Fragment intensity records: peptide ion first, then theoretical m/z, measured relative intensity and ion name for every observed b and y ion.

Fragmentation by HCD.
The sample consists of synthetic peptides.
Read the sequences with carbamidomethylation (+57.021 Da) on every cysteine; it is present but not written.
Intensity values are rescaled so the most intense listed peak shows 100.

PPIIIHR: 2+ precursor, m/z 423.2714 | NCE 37
175.119 53 y1
195.113 6 b2
308.197 5 b3
312.178 17 y2
326.219 1 y5++
374.745 7 y6++
421.281 6 b4
425.262 37 y3
534.365 2 b5
538.346 100 y4
651.430 58 y5
748.483 79 y6

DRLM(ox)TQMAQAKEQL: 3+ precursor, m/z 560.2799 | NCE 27
132.102 100 y1
381.184 53 b6++
446.704 26 b7++
482.223 12 b8++
532.255 47 b4
588.335 56 y5
710.340 19 b12++
716.394 54 y6
761.361 80 b6
774.369 33 b13++
787.431 52 y7
892.402 43 b7
918.471 19 y8
963.439 15 b8

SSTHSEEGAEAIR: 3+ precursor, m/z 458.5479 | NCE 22
175.071 24 b2
175.119 28 y1
280.164 17 y5++
288.203 15 y2
308.674 14 y6++
359.240 58 y3
373.196 10 y7++
379.651 23 b7++
408.162 19 b8++
443.680 20 b9++
481.233 10 y9++
488.283 100 y4
508.202 25 b10++
549.762 100 y10++
559.320 17 y5
600.286 37 y11++
616.341 56 y6
643.802 15 y12++
758.295 24 b7
815.317 32 b8
886.354 19 b9

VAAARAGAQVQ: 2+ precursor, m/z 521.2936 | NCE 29
147.076 52 y1
171.113 42 b2
242.150 9 b3
246.145 26 y2
299.177 2 b7++
313.187 2 b4
334.696 1 b8++
374.203 2 y3
398.725 86 b9++
436.241 1 y9++
445.241 1 y4
448.259 23 b10++
469.288 8 b5
471.759 1 y10++
502.262 1 y5
540.325 4 b6
573.299 1 y6
597.347 5 b7
668.384 15 b8
729.400 3 y7
796.442 100 b9
800.437 7 y8
871.474 24 y9
895.511 59 b10
942.512 7 y10

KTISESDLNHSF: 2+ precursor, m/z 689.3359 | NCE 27
166.086 54 y1
230.150 27 b2
253.118 20 y2
390.177 30 y3
563.280 76 b10++
606.796 100 b11++
988.495 60 b9
1035.438 73 y9
1148.522 54 y10
1249.570 31 y11

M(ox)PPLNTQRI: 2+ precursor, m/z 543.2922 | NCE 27
132.102 1 y1
245.095 16 b2
288.203 3 y2
342.148 2 b3
416.262 3 y3
421.248 71 y7++
455.232 4 b4
469.775 39 y8++
477.745 5 b8++
517.309 9 y4
569.275 2 b5
631.352 28 y5
670.323 1 b6
744.436 16 y6
841.489 100 y7
938.542 16 y8

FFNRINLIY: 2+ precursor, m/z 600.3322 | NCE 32
182.081 31 y1
283.148 1 b4++
295.165 11 y2
339.690 1 b5++
396.711 26 b6++
409.187 1 b3
453.253 10 b7++
565.288 10 b4
678.372 9 b5
792.415 50 b6
905.499 100 b7
1018.583 16 b8
1052.589 2 y8

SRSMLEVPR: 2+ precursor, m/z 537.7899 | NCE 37
175.119 95 y1
244.140 12 b2
272.172 28 y2
331.172 5 b3
371.240 42 y3
500.283 18 y4
613.367 26 y5
704.340 100 b6
744.407 25 y6
803.408 32 b7
831.439 70 y7
900.461 7 b8

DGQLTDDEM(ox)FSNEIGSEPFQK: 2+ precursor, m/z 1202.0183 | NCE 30
147.113 4 y1
173.056 3 b2
275.171 11 y2
301.114 39 b3
414.198 9 b4
422.240 6 y3
515.246 5 b5
519.293 100 y4
648.335 6 y5
735.367 11 y6
792.389 62 y7
905.473 19 y8
1034.515 11 y9
1148.558 11 y10
1235.590 16 y11
1382.659 13 y12

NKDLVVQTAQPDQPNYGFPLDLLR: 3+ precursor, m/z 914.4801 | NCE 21
175.119 6 y1
363.729 7 y6++
401.287 4 y3
471.256 5 b4
549.301 7 b10++
570.325 21 b5
652.854 65 y11++
655.341 7 b12++
669.393 23 b6
716.883 7 y12++
719.370 20 b13++
726.451 38 y6
797.452 16 b7
822.923 100 y14++
824.918 9 b15++
873.519 6 y7
886.952 25 y15++
898.499 11 b8
906.450 23 b16++
922.471 11 y16++
930.541 30 y8
934.961 8 b17++
969.536 10 b9
972.994 12 y17++
1008.495 10 b18++
1037.024 13 y18++
1086.558 12 y19++
1093.604 11 y9
1097.595 51 b10
1250.148 6 y22++
1304.700 31 y11
1309.675 7 b12
1437.733 18 b13
1644.838 7 y14

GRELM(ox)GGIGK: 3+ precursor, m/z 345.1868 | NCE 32
147.113 23 y1
159.113 2 y3++
172.090 3 b3++
187.624 1 y4++
204.134 95 y2
214.130 28 b2
216.134 1 y5++
228.632 1 b4++
289.652 3 y6++
317.218 16 y3
343.172 100 b3
374.240 13 y4
431.261 46 y5
456.257 90 b4
578.297 3 y6
603.292 1 b5
717.335 2 b7

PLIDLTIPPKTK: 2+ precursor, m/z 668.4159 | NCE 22
147.113 10 y1
211.144 28 b2
248.160 8 y2
324.228 18 b3
439.255 21 b4
473.308 6 y4
552.339 28 b5
563.348 12 y10++
570.361 100 y5
595.363 4 b11++
619.890 3 y11++
653.387 19 b6
683.445 17 y6
766.471 23 b7
784.493 27 y7
897.577 15 y8
1012.604 21 y9
1125.688 24 y10